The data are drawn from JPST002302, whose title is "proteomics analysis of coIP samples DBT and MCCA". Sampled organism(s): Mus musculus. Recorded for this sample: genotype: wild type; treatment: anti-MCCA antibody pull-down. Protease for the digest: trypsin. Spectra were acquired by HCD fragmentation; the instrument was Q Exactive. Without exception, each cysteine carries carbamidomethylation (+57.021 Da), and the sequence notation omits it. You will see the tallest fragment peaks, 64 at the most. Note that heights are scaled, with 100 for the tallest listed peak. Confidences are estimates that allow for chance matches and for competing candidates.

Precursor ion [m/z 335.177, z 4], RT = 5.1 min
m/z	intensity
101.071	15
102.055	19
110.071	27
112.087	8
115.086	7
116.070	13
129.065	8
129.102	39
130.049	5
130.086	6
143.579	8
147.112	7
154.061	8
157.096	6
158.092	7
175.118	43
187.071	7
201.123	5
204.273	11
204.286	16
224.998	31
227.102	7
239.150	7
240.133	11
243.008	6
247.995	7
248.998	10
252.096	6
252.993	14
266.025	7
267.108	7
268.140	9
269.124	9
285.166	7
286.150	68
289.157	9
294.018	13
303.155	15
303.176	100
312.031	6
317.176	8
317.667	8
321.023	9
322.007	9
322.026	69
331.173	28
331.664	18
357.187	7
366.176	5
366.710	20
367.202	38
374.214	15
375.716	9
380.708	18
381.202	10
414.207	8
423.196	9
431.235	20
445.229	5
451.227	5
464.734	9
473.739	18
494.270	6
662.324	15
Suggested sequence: QKVEHGVEGAQR
Estimated probability: 90%
Modifications: none | Theoretical neutral mass: 1336.6848 Da | From protein: Junctophilin-2 (Jph2, Q9ET78) | Protein positions: 358-369 | Species: Mus musculus | Observed mass: 1336.679 Da | Order taken from the database: Q1-E8
Peak annotations: 175.118 (y1) | 303.176 (y2) | 374.214 (y3) | 431.235 (y4) | 303.155 (b8+++) | 158.092 (y1-NH3) | 285.166 (y2-H2O) | 286.150 (y2-NH3) | 143.579 (y2-NH3++) | 357.187 (y3-NH3) | 414.207 (y4-NH3) | 239.150 (b2-H2O) | 240.133 (b2-NH3) | 662.324 (b6-NH3) | 331.173 (b6-H2O++) | 331.664 (b6-NH3++) | 380.708 (b7-H2O++) | 381.202 (b7-NH3++) | 445.229 (b8-H2O++) | 473.739 (b9-H2O++) | 101.071 (a1) | 129.065 (int. GA) | 129.102 (int. GV-CO) | 157.096 (int. GV) | 187.071 (int. EG) | 267.108 (int. EH) | 366.176 (int. VEH) | 423.196 (int. VEHG) | 494.270 (int. KVEH) | 102.055 (immonium E) | 110.071 (immonium H) | 112.087 (immonium R-NH3)